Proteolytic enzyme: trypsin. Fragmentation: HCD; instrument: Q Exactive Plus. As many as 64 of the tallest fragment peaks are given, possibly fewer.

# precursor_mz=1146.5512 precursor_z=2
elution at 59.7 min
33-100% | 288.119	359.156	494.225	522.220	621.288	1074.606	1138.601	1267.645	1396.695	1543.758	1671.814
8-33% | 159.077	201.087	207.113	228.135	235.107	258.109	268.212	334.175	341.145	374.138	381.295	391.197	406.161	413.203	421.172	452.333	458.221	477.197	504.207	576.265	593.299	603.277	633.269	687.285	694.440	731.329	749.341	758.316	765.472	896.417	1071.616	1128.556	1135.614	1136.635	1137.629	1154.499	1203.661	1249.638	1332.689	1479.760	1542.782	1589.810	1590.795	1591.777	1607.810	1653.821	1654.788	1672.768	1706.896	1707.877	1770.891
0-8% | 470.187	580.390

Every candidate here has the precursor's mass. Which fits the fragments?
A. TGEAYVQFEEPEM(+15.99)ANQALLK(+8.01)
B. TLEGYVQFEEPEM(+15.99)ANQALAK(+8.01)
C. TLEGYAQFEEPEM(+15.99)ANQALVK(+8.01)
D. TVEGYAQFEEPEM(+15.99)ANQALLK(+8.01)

A. The matched b and y ions number 20 for A, 0 for B, 0 for C and 15 for D.

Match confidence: 0.99
Fragment ions:
159.077 → b2
201.087 → int(EA)
207.113 → int(AY-CO)
228.135 → int(VQ)
235.107 → int(AY)
258.109 → int(GEA)
268.212 → y2
288.119 → b3
334.175 → int(AYV)
341.145 → b4-H2O
359.156 → b4
374.138 → int(PEM(+15.99))
381.295 → y3
391.197 → int(YVQ)
406.161 → int(FEE)
421.172 → int(GEAY)
452.333 → y4
494.225 → a5
504.207 → b5-H2O
522.220 → b5
580.390 → y5
603.277 → b6-H2O
621.288 → b6
694.440 → y6
749.341 → b7
765.472 → y7
896.417 → b8
1074.606 → y10-CH4SO
1138.601 → y10
1154.499 → b10
1249.638 → y11-H2O
1267.645 → y11
1332.689 → y12-CH4SO
1396.695 → y12
1479.760 → y13-CH4SO
1543.758 → y13
1607.810 → y14-CH4SO
1654.788 → y14-NH3
1671.814 → y14
1706.896 → y15-CH4SO
1770.891 → y15